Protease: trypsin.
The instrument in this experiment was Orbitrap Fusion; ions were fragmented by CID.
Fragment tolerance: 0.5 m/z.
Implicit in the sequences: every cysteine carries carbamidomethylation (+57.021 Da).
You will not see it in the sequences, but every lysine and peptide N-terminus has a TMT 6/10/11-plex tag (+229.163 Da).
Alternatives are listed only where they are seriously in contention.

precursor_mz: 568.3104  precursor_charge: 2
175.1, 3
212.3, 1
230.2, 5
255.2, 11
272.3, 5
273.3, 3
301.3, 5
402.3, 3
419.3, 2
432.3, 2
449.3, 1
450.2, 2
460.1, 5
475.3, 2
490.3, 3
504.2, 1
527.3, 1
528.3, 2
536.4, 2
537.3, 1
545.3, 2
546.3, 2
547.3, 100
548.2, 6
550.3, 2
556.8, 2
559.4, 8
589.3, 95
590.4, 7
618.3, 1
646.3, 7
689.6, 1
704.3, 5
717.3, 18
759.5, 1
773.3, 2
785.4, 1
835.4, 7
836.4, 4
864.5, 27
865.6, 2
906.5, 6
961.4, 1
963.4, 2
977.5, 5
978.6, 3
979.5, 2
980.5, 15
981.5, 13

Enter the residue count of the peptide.
It has 8 residues.

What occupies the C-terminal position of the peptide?
Arginine, i.e. R.

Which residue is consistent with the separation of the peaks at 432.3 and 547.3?
gap=115.0; residue=aspartate (D); residue mass=115.0

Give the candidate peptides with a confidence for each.
* AMDVAFPR - near certain

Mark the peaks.
175.1 -> y1+, 272.3 -> y2+, 419.3 -> y3+, 490.3 -> y4+, 589.3 -> y5+, 704.3 -> y6+, 835.4 -> y7+, 301.3 -> b1+, 432.3 -> b2+, 547.3 -> b3+, 646.3 -> b4+, 717.3 -> b5+, 864.5 -> b6+, 255.2 -> y2-NH3+, 402.3 -> y3-NH3+, 559.4 -> prec-H2O++, 548.2 -> b3+ 13C, 590.4 -> y5+ 13C, 865.6 -> b6+ 13C

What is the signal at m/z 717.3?
Ion: b5+. m/z: 717.3. Corresponds to the first 5 residues (AMDVA), charge 1+.

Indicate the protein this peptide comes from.
Narbonolide/10-deoxymethynolide synthase PikA1 (PAPYR_8948, A0ABQ8U9J5), residues 7306 to 7313.

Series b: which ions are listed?
b1, b2, b3, b4, b5 and b6.